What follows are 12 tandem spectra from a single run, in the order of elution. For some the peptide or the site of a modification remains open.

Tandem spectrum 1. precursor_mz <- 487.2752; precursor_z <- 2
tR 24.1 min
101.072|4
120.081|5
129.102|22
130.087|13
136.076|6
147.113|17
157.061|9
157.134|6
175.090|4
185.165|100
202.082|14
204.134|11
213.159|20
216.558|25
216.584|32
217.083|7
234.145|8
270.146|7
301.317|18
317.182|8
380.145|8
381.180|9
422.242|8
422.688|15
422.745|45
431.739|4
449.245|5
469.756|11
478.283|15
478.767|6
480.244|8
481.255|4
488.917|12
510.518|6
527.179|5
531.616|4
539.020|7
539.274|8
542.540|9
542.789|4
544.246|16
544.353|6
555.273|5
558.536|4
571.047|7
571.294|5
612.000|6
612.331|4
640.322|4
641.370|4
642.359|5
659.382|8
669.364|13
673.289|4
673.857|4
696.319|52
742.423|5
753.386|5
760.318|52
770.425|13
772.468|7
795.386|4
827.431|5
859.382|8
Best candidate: SNLDRALGK
Estimated confidence: probable, 90%
Residues whose order the peaks leave open: S1-N2, R5-L7
Assignments: y1-H2O (129.102) | y1 (147.113) | b2 (202.082) | y1-NH3 (130.087) | y2 (204.134) | y6 (659.382) | y7 (772.468) | y5 (544.353) | b8 (827.431) | b7-NH3 (753.386) | y6-NH3 (642.359) | y6-H2O (641.370)

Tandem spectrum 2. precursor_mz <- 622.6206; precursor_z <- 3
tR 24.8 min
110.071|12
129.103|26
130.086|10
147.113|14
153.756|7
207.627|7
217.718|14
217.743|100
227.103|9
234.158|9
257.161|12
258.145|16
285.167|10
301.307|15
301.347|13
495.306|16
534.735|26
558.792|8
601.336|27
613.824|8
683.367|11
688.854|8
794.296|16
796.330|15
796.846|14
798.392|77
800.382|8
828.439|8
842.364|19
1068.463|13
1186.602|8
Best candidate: RQPLMGDPEGEHEDQK
Estimated confidence: probable, 90%
Residues whose order the peaks leave open: R1-Q2, P3-L4, M5-G6, P8-E9, G10-Q15
Assignments: b7 (798.392) | y1-H2O (129.103) | y9++ (534.735) | y7 (842.364) | y2-NH3 (258.145) | b4 (495.306) | y1 (147.113) | y9 (1068.463) | y2-H2O (257.161) | immonium H (110.071) | b6 (683.367) | y1-NH3 (130.086) | b2 (285.167) | internal PE (227.103)

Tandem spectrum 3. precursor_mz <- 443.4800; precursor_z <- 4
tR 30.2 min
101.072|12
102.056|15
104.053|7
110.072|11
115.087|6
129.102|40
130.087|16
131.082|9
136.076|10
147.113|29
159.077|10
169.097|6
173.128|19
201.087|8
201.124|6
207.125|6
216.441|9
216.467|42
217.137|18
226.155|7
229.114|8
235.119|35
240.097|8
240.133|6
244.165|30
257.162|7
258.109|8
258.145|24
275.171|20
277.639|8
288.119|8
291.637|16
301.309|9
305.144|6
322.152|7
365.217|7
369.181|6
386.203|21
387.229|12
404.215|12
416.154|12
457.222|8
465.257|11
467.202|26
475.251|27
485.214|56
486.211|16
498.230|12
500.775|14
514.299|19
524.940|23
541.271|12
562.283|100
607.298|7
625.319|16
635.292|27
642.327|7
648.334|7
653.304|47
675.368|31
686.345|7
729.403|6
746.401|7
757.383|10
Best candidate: SPRAETEAAESRLEPK
Estimated confidence: probable, 90%
Residues whose order the peaks leave open: S1-E5, S11-E14
Assignments: y1-H2O (129.102) | y2 (244.165) | y1 (147.113) | y1-NH3 (130.087) | immonium E (102.056) | y9++ (500.775) | b5 (541.271) | y8++ (465.257) | b9++ (457.222) | b6 (642.327) | y2-H2O (226.155) | y6++ (365.217)
Further peaks fit a co-eluting peptide: PHSYPALSAEQK/3 at m/z 443.23, with b2 (235.119) | y2 (275.171) | b3 (322.152) | y3 (404.215) | y4 (475.251) | b4 (485.214) | y5 (562.283) | b6 (653.304) | y6 (675.368) | y7 (746.401)

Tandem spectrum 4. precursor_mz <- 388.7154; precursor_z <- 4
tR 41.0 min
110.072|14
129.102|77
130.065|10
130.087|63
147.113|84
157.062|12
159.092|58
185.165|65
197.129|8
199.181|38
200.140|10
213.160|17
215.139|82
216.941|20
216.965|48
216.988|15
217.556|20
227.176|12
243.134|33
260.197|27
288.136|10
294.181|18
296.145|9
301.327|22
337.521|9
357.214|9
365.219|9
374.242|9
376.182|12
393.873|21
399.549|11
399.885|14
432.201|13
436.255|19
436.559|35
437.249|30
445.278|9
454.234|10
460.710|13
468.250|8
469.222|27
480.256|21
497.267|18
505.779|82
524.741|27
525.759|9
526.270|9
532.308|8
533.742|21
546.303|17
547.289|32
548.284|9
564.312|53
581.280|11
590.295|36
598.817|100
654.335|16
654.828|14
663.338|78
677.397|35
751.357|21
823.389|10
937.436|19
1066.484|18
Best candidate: LLEWHRANSANLK
Estimated confidence: secure, 99%
Residues whose order the peaks leave open: R6-N8
Assignments: y10++ (598.817) | y1 (147.113) | internal LE-CO (215.139) | y9++ (505.779) | y11++ (663.338) | y1-H2O (129.102) | y1-NH3 (130.087) | immonium W (159.092) | a2 (199.181) | internal LE (243.134) | y8++ (437.249) | y2 (260.197) | y12+++ (480.256) | y9-NH3++ (497.267) | y11-H2O++ (654.335) | y11-NH3++ (654.828) | y10+++ M+1 (399.885) | immonium H (110.072) | b2 (227.176) | y10+++ (399.549) | y3-NH3 (357.214) | y9+++ (337.521) | y3 (374.242) | y4 (445.278) | y5 (532.308)

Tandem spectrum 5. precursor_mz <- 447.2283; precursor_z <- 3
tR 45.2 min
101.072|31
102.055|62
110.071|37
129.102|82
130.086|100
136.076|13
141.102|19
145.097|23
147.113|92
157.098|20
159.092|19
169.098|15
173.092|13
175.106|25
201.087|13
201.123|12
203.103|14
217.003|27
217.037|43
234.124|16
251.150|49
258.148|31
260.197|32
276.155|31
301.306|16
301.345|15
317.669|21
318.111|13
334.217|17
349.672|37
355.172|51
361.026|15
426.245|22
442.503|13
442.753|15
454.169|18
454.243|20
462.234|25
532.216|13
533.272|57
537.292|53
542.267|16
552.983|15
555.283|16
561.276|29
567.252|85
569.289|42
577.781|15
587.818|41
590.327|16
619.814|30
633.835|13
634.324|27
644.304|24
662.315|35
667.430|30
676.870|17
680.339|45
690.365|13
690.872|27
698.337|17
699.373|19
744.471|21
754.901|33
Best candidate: TTMRDLSQM[+15.9949]LK
Estimated confidence: uncertain, 55%
Runners-up: TTM[+15.9949]RDLSQMLK (outside chance, 30%)
The peaks do not settle the modification site.
Assignments for the leading candidate: y1-NH3 (130.086) | y1 (147.113) | y1-H2O (129.102) | y9-CH4SO++ (537.292) | y9++ (569.289) | y10-CH4SO++ (587.818) | y2 (260.197) | immonium Q (101.072) | y10++ (619.814) | a2 (175.106) | b2 (203.103)

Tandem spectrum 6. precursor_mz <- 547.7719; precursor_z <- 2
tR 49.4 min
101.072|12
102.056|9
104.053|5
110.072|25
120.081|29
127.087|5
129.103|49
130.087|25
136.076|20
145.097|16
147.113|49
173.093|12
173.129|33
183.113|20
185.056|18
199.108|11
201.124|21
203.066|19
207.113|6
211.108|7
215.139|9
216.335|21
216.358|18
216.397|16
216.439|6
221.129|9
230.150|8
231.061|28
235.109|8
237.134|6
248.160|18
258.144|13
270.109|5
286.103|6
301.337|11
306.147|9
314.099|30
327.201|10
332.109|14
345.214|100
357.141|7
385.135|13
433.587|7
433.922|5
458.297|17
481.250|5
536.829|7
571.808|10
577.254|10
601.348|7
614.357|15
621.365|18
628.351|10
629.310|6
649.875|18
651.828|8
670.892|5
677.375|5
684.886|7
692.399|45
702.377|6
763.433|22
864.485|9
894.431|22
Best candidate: DDTAAYLPTK
Estimated confidence: secure, 99%
Residues whose order the peaks leave open: none
Assignments: y3 (345.214) | y1-H2O (129.103) | y1 (147.113) | y6 (692.399) | b3-H2O (314.099) | b2 (231.061) | y1-NH3 (130.087) | y7 (763.433) | immonium Y (136.076) | a2 (203.066) | y5 (621.365) | y2 (248.160) | y4 (458.297) | internal TA-CO (145.097) | b3 (332.109) | b4-H2O (385.135) | internal TA (173.093) | internal PT (199.108) | y3-H2O (327.201) | y8 (864.485) | internal AAY (306.147) | y2-H2O (230.150) | internal AY (235.109) | internal AY-CO (207.113) | y9-H2O++ (481.250)

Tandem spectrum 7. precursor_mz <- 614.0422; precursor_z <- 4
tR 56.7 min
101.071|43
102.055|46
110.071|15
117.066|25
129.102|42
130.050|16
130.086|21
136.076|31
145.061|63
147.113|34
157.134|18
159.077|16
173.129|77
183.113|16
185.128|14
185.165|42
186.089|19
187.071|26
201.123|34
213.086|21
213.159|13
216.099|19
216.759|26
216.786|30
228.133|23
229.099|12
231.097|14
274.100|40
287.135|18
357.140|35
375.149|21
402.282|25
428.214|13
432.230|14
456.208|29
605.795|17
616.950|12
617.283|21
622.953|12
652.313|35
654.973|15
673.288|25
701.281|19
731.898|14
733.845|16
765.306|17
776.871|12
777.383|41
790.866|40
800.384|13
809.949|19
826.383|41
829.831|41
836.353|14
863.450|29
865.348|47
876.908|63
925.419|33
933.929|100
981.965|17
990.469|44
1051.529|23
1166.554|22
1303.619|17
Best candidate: SGETVINTANYHDTSPYRWGGK
Estimated confidence: secure, 99%
Residues whose order the peaks leave open: S1-G2, T14-S15, P16-G21
Assignments: y16++ (933.929) | internal TV-CO (173.129) | y15++ (876.908) | b2 (145.061) | immonium E (102.055) | y17++ (990.469) | internal VI-CO (185.165) | y1-H2O (129.102) | y14++ (826.383) | y13++ (790.866) | b3 (274.100) | b4-H2O (357.140) | y11++ (652.313) | internal TV (201.123) | y1 (147.113) | y16-NH3++ (925.419) | immonium Y (136.076) | b5-H2O (456.208) | y7 (863.450) | internal GE (187.071) | a2 (117.066) | internal IN (228.133) | y9 (1051.529) | y10 (1166.554) | internal ET-H2O (213.086) | b4 (375.149) | y1-NH3 (130.086) | internal AN (186.089) | internal NT (216.099) | internal NTA (287.135) | y17-NH3++ (981.965) | y11 (1303.619) | internal TV-H2O (183.113) | y12++ (733.845) | internal GE-CO (159.077) | immonium H (110.071) | y7++ (432.230) | internal ET (231.097) | internal VI (213.159) | y16+++ (622.953)

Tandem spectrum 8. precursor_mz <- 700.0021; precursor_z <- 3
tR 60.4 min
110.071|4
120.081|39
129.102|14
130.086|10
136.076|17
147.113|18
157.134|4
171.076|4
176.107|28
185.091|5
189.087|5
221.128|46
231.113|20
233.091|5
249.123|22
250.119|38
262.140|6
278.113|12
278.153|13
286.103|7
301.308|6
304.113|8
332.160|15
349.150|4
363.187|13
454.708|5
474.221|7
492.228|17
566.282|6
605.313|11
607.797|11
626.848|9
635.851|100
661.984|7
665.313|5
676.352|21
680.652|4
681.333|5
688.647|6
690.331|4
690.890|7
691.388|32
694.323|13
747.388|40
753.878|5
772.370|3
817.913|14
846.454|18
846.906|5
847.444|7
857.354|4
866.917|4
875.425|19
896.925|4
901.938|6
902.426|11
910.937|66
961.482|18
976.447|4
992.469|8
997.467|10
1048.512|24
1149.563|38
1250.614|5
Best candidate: NYADQISRLEERESEMK
Estimated confidence: secure, 99%
Residues whose order the peaks leave open: I6-E10, E11-E15
Assignments: b15++ (910.937) | a2 (250.119) | y14++ (875.425) | y1 (147.113) | immonium Y (136.076) | y13++ (817.913) | y1-H2O (129.102) | precursor-NH3+++ (694.323) | y2 (278.153) | b2 (278.113) | y1-NH3 (130.086) | y16++ (992.469) | y16+++ (661.984) | y15-H2O++ (901.938) | y7++ (454.708) | y12++ (753.878) | b3 (349.150) | b16++ (976.447) | y14-NH3++ (866.917)
Further peaks fit a co-eluting peptide: FTTSDVAAIETDK/2 at m/z 699.34, with b2 (249.123) | y2 (262.140) | y3 (363.187) | y4 (492.228) | y5 (605.313) | y6 (676.352) | y7 (747.388) | y8 (846.454) | y9 (961.482) | y10 (1048.512) | y11 (1149.563) | y12 (1250.614)

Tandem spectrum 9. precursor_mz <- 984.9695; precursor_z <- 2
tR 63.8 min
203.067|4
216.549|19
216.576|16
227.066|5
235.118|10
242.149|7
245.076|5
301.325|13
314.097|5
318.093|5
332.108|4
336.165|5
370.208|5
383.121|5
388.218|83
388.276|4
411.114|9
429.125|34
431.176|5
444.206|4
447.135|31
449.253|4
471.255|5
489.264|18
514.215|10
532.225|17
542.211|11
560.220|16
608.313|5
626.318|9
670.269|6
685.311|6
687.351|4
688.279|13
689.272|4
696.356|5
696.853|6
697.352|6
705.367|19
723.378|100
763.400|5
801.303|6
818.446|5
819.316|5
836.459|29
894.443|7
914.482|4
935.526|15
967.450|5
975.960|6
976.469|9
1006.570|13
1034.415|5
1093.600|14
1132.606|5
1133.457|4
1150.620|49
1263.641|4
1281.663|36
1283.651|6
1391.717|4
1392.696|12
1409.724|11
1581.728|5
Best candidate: EDSDIQMGSAVLPHTPGSK
Estimated confidence: secure, 99%
Residues whose order the peaks leave open: E1-D2, P16-K19
Assignments: y7 (723.378) | y4 (388.218) | y12 (1150.620) | y13 (1281.663) | b4-H2O (429.125) | b4 (447.135) | y8 (836.459) | y14++ (705.367) | y5 (489.264) | a5 (532.225) | b5 (560.220) | y9 (935.526) | y11 (1093.600) | y10 (1006.570) | b6 (688.279) | y14-NH3 (1392.696) | b5-H2O (542.211) | y14 (1409.724) | internal PH (235.118) | precursor-NH3++ (976.469) | y6 (626.318) | internal IQ (242.149) | y14-NH3++ M+1 (697.352) | b6-H2O (670.269) | y14-NH3++ (696.853) | b7-H2O (801.303) | precursor-H2O++ (975.960) | b7 (819.316) | y6-H2O (608.313) | b15 (1581.728) | internal PHT (336.165) | internal DSD (318.093) | y4-H2O (370.208) | y5-H2O (471.255) | b3-H2O (314.097) | b2 (245.076) | y12-H2O (1132.606) | internal DSDI (431.176) | b2-H2O (227.066) | y14-H2O++ (696.356) | y8-H2O (818.446) | b10 (1034.415) | y13-H2O (1263.641) | b3 (332.108) | internal SDIQ (444.206) | internal LPHT (449.253) | internal DS (203.067) | y14-H2O (1391.717)

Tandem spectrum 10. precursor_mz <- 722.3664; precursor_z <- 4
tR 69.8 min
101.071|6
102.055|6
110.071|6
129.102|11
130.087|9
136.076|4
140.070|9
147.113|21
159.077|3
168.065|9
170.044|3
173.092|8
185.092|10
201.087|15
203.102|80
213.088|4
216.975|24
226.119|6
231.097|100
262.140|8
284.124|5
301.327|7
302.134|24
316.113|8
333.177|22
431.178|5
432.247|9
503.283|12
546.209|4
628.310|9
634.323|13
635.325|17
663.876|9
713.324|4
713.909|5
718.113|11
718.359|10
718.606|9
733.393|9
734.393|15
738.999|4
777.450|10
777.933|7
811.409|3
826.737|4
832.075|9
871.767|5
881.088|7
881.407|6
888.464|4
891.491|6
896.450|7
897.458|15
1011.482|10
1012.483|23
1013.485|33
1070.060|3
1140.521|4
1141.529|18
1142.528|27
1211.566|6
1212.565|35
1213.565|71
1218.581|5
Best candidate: LVRARQYPWGVVQVENENHCDFVK
Estimated confidence: probable, 90%
Residues whose order the peaks leave open: L1-V11, V12-E15, N16-N18, H19-D21, F22-V23
Assignments: y1 (147.113) | precursor-NH3++++ (718.113) | y1-H2O (129.102) | precursor-NH3++++ M+1 (718.359) | b11++ (663.876) | y1-NH3 (130.087) | b21+++ (832.075) | precursor-NH3++++ M+2 (718.606) | immonium Q (101.071) | b15++ (891.491) | immonium E (102.055) | immonium H (110.071) | immonium Y (136.076) | b18++ (1070.060)
Further peaks fit a co-eluting peptide: TEAEDYVMAVADK/2 at m/z 721.33, with b2 (231.097) | y2 (262.140) | b3 (302.134) | y3 (333.177) | b4 (431.178) | y4 (432.247) | y5 (503.283) | b5 (546.209) | y6 (634.323) | y7 (733.393) | y8 (896.450) | y9 (1011.482) | y10 (1140.521) | y11 (1211.566)

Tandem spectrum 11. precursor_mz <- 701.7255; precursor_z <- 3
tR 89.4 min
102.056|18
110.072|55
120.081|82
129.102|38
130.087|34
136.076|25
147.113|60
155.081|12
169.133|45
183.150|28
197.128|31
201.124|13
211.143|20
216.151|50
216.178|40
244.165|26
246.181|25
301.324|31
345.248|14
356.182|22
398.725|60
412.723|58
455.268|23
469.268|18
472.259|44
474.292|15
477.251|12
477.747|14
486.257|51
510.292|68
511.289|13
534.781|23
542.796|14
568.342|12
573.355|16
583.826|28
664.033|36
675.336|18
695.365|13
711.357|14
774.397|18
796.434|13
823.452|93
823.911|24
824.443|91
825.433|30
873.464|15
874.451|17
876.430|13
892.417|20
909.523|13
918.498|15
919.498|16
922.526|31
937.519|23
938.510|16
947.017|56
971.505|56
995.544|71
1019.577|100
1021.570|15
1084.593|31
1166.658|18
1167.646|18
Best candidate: IPGTNRQGIFPVSYVEVVK
Estimated confidence: secure, 99%
Residues whose order the peaks leave open: T4-G8, S13-Y14
Assignments: y9 (1019.577) | y7 (823.452) | b8 (824.443) | immonium F (120.081) | y18++ (995.544) | y9++ (510.292) | y1 (147.113) | b8++ (412.723) | y17++ (947.017) | internal PV-CO (169.133) | y1-H2O (129.102) | y18+++ (664.033) | y1-NH3 (130.087) | y8 (922.526) | internal PV (197.128) | b10 (1084.593) | a2 (183.150) | y10++ (583.826) | immonium Y (136.076) | y2 (246.181) | b9 (937.519) | b2 (211.143) | internal PVSYVE (675.336) | immonium E (102.056) | y10 (1166.658) | b9++ (469.268) | y17-NH3++ (938.510) | b9-H2O (919.498) | y5 (573.355) | y16++ (918.498) | y4 (474.292) | y3 (345.248) | b10++ (542.796) | a9 (909.523) | internal PG (155.081)

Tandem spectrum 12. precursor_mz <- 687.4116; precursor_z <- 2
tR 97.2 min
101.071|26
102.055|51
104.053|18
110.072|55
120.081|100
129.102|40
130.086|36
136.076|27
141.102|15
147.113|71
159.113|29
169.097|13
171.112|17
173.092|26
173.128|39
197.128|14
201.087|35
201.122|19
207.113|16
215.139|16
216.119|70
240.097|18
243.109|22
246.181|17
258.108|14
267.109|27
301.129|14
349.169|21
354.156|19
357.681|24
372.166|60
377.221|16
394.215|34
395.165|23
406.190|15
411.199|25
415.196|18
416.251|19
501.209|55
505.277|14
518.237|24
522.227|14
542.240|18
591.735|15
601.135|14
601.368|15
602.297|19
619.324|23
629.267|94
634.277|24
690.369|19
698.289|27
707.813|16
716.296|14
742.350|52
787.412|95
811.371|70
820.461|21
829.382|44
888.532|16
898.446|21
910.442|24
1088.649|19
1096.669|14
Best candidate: ATLSLLERVLMK
Estimated confidence: probable, 90%
Residues whose order the peaks leave open: A1-T2, S4-L5, L6-L10
Assignments: y1 (147.113) | immonium E (102.055) | y1-H2O (129.102) | y1-NH3 (130.086) | b2 (173.092) | y9 (1088.649) | immonium M (104.053) | y7 (888.532) | y10++ (601.368) | b10 (1096.669)

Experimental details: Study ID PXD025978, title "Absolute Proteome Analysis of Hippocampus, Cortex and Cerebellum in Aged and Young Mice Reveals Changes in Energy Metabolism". The analysed material came from Mus musculus. Sample conditions: strain: C57BL/10J; extract: SDS lysate, MED FASP LysC and trypsin digest. The protease here was trypsin. Spectra were acquired by HCD fragmentation; the instrument was Q Exactive HF.